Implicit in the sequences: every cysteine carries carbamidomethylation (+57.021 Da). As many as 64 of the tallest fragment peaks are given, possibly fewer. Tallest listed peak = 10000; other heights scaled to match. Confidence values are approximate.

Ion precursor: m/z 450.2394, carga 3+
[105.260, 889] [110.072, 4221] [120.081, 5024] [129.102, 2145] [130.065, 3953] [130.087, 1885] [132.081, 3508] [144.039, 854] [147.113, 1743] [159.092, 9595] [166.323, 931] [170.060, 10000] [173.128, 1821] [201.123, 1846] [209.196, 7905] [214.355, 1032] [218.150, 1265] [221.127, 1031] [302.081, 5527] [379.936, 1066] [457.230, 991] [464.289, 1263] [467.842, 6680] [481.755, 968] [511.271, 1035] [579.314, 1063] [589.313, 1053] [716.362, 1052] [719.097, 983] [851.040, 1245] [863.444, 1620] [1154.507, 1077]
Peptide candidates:
#1 WSLVFHDFVAK	firm, 99%
Calculated mass: 1347.6976 Da
Mass error: -0.9 ppm
Bond coverage: 7 of 10
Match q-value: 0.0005
Marked peaks: {"110.072": "imm(H)", "120.081": "imm(F)", "129.102": "y1-H2O", "130.087": "y1-NH3", "147.113": "y1", "159.092": "imm(W)", "201.123": "y2-NH3", "218.150": "y2", "464.289": "y4", "481.755": "y8^2+", "579.314": "y5", "716.362": "y6", "863.444": "y7"}

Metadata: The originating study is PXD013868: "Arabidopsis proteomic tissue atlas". Organism: Arabidopsis thaliana. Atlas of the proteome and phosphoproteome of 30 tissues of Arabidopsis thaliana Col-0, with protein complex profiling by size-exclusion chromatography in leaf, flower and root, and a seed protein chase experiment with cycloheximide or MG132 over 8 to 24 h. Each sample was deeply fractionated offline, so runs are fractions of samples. Conditions of this sample: strain: Columbia-0; genotype: wild type. Digest: trypsin. Instrument: Q Exactive HF (fragmentation by HCD).